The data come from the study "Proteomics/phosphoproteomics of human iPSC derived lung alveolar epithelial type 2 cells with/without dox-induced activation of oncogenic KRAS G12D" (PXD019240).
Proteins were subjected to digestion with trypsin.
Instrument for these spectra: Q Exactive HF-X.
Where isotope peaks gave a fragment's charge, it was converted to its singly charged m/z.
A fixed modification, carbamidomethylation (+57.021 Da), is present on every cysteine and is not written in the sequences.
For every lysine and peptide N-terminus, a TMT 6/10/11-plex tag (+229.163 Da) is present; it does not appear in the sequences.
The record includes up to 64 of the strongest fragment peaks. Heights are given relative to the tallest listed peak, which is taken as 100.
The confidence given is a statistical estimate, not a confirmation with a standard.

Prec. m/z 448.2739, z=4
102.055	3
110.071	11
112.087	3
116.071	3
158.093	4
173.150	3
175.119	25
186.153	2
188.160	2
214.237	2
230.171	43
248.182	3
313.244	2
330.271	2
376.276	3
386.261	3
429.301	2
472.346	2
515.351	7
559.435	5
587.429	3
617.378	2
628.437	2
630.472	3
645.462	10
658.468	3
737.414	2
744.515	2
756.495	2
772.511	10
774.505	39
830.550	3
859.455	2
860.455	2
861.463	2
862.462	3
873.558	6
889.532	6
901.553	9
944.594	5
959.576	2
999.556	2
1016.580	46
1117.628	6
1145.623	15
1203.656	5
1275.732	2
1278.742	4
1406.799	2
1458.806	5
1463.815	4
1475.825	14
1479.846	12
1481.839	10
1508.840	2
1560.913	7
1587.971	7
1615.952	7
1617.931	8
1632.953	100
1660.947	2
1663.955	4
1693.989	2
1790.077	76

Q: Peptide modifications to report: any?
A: No, none.

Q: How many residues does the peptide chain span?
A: The peptide is 9 residues long.

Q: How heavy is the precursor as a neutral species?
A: 1789.066 Da, found by subtracting 1.00728 from the m/z and multiplying the difference by 4.

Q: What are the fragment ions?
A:
prec+ 1790.08
b5+ 1016.58
tag ion 230.17
y4+ 774.51
y1+ 175.12
b6+ 1145.62
b3+ 772.51
y3+ 645.46
b4+ 901.55
b8+ 1615.95
a8+ 1587.97
y2-NH3+ 515.35
a6+ 1117.63
a4+ 873.56
y5+ 889.53
a1+ 559.44
y8+ 1203.66
y1-NH3+ 158.09
imm(E) 102.06
b1+ 587.43
imm(R-NH3) 112.09
b2+ 658.47
a2+ 630.47
y4-H2O+ 756.50
a3+ 744.52
b5-NH3+ 999.56
y3-NH3+ 628.44

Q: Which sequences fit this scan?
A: {"KANEDELKR": 0.99}

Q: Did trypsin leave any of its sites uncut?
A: Yes; the enzyme missed 2, after K1 and K8.

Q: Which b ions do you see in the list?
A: b1, b2, b3, b4, b5, b6 and b8.

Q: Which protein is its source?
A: 26S proteasome non-ATPase regulatory subunit 6 (PSMD6, Q15008), residues 75 to 83.

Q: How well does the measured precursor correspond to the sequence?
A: Expected m/z 448.2739; deviation -0.1 ppm.